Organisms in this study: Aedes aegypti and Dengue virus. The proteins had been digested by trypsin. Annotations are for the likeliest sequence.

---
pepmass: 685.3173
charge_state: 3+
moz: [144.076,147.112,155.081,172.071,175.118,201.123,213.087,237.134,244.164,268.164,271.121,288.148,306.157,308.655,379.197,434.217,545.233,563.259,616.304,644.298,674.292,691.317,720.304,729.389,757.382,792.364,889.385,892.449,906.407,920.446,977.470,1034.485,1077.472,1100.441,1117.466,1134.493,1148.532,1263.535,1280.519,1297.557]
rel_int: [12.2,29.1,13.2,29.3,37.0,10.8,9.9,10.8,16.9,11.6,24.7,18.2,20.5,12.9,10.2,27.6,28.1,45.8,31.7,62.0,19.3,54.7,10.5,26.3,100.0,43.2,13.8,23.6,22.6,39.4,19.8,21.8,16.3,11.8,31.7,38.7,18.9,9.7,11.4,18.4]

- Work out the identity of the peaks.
  144.076 → GN-CO internal
172.071 → GN internal
175.118 → y1
271.121 → b2-NH3
288.148 → b2
306.157 → y2
379.197 → b6++
434.217 → y3
545.233 → b4
563.259 → y4
616.304 → a5
644.298 → b5
674.292 → y5-NH3
691.317 → y5
729.389 → a6
757.382 → b6
792.364 → y6
889.385 → y7-NH3
892.449 → a7
906.407 → y7
920.446 → b7
977.470 → b8
1034.485 → b9
1077.472 → y9
1117.466 → y10-NH3
1134.493 → y10
1148.532 → b10
1280.519 → y11-NH3
1297.557 → y11

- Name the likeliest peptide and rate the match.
  MRPC[Carbamidomethyl]VLYGGNNTQEQMR, 0.99

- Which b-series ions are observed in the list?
  b2, b4, b5, b6, b7, b8, b9 and b10.

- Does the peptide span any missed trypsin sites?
  Zero.